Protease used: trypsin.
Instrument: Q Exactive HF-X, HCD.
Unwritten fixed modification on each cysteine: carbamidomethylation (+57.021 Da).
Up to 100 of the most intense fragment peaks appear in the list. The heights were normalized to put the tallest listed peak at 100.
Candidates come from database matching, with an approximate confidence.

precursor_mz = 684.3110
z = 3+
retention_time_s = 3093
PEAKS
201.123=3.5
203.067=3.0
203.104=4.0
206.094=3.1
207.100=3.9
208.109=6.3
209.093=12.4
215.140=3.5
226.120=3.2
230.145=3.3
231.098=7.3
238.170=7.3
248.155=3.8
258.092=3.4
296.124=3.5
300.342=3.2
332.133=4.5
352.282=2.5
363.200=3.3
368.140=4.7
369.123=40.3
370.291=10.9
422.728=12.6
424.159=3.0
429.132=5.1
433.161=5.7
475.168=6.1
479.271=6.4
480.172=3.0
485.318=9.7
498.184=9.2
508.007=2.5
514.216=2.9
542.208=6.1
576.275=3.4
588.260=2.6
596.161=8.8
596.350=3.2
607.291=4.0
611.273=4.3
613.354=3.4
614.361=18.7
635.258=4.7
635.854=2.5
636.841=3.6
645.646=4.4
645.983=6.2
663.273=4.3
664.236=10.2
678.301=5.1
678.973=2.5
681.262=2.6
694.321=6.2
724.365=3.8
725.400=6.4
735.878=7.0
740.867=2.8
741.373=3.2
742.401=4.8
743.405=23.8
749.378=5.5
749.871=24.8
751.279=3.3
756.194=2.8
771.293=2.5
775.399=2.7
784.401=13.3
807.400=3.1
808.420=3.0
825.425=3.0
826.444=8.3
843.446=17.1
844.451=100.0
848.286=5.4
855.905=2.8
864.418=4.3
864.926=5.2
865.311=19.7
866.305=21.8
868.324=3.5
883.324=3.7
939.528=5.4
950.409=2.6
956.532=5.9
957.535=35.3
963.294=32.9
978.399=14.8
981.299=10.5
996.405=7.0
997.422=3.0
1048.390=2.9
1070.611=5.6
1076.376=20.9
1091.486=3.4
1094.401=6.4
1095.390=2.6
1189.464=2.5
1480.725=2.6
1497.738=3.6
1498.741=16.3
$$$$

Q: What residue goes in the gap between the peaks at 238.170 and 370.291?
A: gap=132.121; residue=lysine (K) with a SILAC label; residue mass=132.120

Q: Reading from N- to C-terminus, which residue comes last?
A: Lysine (K)

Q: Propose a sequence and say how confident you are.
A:
#1 QPCPS(ph)ESDIITEEDK(+4)SK(+4) 90%
#2 QPCPSES(ph)DIITEEDK(+4)SK(+4) 5%
The site of the modification is ambiguous.

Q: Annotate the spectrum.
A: 238.170: y_2, 370.291: y_3, 485.318: y_4, 614.361: y_5, 743.405: y_6, 844.451: y_7, 422.728: y_7++, 957.535: y_8, 479.271: y_8++, 1070.611: y_9, 636.841: y_11++, 226.120: b_2, 981.299: b_8, 1094.401: b_9, 352.282: y_3-H2O, 596.350: y_5-H2O, 725.400: y_6-H2O, 363.200: y_6-H2O++, 826.444: y_7-H2O, 939.528: y_8-H2O, 735.878: y_13-H3PO4++, 784.401: y_14-H3PO4++, 864.418: y_15-H3PO4++, 208.109: b_2-H2O, 209.093: b_2-NH3, 368.140: b_3-H2O, 369.123: b_3-NH3, 681.262: b_6-H3PO4, 883.324: b_8-H3PO4, 963.294: b_8-H2O, 996.405: b_9-H3PO4, 1076.376: b_9-H2O, 1189.464: b_10-H2O, 678.301: precursor-H2O+++, 203.067: int(SD), 203.104: int(TE-CO), 215.140: int(IT), 231.098: int(TE), 248.155: int(DK(+4)), 258.092: int(PC), 475.168: int(TEED), 596.161: int(PS(ph)ESD), 864.926: y_15-H3PO4++ isotope